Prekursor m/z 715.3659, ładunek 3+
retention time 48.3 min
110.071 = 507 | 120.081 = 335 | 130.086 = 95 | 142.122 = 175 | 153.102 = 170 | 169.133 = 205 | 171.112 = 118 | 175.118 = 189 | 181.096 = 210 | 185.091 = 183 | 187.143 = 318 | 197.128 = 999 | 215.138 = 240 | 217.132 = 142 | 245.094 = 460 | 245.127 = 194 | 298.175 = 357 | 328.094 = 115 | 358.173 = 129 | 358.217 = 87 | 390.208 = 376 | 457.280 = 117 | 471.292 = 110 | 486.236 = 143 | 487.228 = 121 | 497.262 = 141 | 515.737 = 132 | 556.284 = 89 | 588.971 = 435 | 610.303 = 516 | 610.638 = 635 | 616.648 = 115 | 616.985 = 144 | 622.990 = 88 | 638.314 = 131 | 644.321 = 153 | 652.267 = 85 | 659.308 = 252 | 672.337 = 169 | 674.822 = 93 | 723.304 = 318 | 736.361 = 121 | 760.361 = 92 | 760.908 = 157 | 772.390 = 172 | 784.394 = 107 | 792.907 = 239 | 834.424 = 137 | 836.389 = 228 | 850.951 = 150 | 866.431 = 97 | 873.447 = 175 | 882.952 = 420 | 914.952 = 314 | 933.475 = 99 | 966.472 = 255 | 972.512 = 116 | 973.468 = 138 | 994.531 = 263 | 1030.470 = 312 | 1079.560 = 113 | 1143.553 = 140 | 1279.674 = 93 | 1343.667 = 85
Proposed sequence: LTTPM[+15.9949]LQSLLGHLAM[+15.9949]DSQR
Confidence: near certain, 99%
Chemical formula: C90H154N26O30S2 | Bonds covered: 14 of 18 | Protein match: Telomere length regulation protein TEL2 homolog (TELO2, Q9Y4R8) | Neutral mass: 2143.076 Da
Annotation: {"110.07": "immonium H", "171.11": "internal LG", "175.12": "y1", "187.14": "a2", "197.13": "b2-H2O", "215.14": "b2", "245.09": "internal PM[+15.9949]", "298.18": "b3-H2O", "390.21": "y3", "486.24": "internal PM[+15.9949]LQ", "487.23": "y8++", "515.74": "y9++", "610.30": "y16+++", "610.64": "y16+++ M+1", "652.27": "y5", "659.31": "y6-CH4SO", "672.34": "y12++", "723.30": "y6", "736.36": "y13++", "760.91": "y14-CH4SO++", "772.39": "y7-CH4SO", "784.39": "b7-NH3", "792.91": "y14++", "834.42": "y15-CH4SO++", "836.39": "y7", "866.43": "y15++", "882.95": "y16-CH4SO++", "914.95": "y16++", "966.47": "y9-CH4SO", "1030.47": "y9", "1079.56": "y10-CH4SO", "1143.55": "y10", "1279.67": "y12-CH4SO", "1343.67": "y12"}

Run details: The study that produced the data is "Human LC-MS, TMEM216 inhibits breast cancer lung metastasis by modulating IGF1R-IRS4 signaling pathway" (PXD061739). The specimen is from Homo sapiens. The sample: strain: 293FT; material: cells; genotype: Flag-TMEM216 expression; treatment: Flag pull-down, bait TMEM216; extract: anti-Flag affinity eluate, SDS-PAGE gel band. The proteins had been digested by trypsin. Mass spectrometer: Q Exactive. Fragmentation method: HCD.